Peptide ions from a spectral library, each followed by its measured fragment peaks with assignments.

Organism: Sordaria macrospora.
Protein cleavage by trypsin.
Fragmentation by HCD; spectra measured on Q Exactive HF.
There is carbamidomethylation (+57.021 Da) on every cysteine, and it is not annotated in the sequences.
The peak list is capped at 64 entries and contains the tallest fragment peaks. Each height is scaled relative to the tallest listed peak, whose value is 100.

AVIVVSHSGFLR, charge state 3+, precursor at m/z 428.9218
Mz=96.350 | height=3
Mz=99.066 | height=4
Mz=110.072 | height=28 | label=imm. H
Mz=110.864 | height=4
Mz=115.327 | height=3
Mz=120.081 | height=27 | label=imm. F
Mz=127.559 | height=4
Mz=129.103 | height=26
Mz=131.082 | height=5
Mz=143.118 | height=100 | label=a_2+
Mz=147.114 | height=8
Mz=149.045 | height=5
Mz=157.134 | height=16
Mz=158.094 | height=5 | label=y_1-NH3+
Mz=159.092 | height=6
Mz=167.056 | height=9
Mz=171.114 | height=24 | label=b_2+
Mz=171.149 | height=22
Mz=172.072 | height=4
Mz=175.119 | height=41 | label=y_1+
Mz=180.124 | height=4
Mz=183.734 | height=4
Mz=185.129 | height=5
Mz=185.165 | height=59
Mz=187.108 | height=4
Mz=199.146 | height=5
Mz=199.181 | height=78
Mz=201.124 | height=4
Mz=213.160 | height=34
Mz=225.098 | height=19
Mz=227.176 | height=14
Mz=257.161 | height=4
Mz=262.140 | height=5
Mz=285.156 | height=8
Mz=305.101 | height=7
Mz=345.224 | height=8
Mz=354.376 | height=4
Mz=359.029 | height=90
Mz=458.307 | height=6
Mz=492.292 | height=7 | label=y_4+
Mz=515.329 | height=23
Mz=574.260 | height=4
Mz=579.326 | height=45 | label=y_5+
Mz=609.346 | height=4
Mz=612.347 | height=8
Mz=629.377 | height=85
Mz=716.382 | height=21 | label=y_6+
Mz=742.454 | height=19
Mz=803.419 | height=42 | label=y_7+
Mz=902.483 | height=33 | label=y_8+
Mz=1001.554 | height=5 | label=y_9+
Mz=1081.732 | height=4
Confidence in the match: 0.99